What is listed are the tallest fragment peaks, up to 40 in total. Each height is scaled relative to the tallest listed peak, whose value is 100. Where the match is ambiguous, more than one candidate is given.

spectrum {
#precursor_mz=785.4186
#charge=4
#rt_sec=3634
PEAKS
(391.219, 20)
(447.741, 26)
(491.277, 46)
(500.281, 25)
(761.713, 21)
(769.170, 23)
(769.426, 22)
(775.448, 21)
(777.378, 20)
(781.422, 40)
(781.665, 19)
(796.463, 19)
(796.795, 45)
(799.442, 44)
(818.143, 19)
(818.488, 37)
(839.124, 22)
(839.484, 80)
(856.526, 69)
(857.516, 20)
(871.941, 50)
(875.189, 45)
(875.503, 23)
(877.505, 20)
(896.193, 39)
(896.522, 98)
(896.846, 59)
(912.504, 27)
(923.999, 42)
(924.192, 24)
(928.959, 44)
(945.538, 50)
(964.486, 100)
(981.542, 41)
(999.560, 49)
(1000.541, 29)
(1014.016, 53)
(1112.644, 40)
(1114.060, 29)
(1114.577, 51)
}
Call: VTNRNITLSLVANPSHLEAVDPVVQGKTK with a calcium ion in place of two protons (+37.947 Da) (unlocalised)
Match probability: 40%
Neutral mass: 3137.645 Da
Assigned peaks:
| m/z | ion |
|---|---|
| 391.219 | b7-H2O²⁺ |
| 491.277 | b9-H2O²⁺ |
| 500.281 | b9²⁺ |
| 761.713 | b21³⁺ |
| 781.422 | b7-H2O |
| 799.442 | b7 |
| 856.526 | y8 |
| 871.941 | y16²⁺ |
| 928.959 | y17²⁺ |
| 964.486 | y18²⁺ |
| 981.542 | b9-H2O |
| 999.560 | b9 |
| 1014.016 | y19²⁺ |
| 1112.644 | b10 |
| 1114.060 | y21²⁺ |

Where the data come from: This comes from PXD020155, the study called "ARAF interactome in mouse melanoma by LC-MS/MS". The sample derives from Mus musculus. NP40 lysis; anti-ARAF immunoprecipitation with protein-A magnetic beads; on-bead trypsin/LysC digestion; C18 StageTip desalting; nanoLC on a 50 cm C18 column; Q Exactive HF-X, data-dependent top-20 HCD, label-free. Digestion protease: trypsin. Fragmentation: HCD; instrument: Q Exactive HF-X.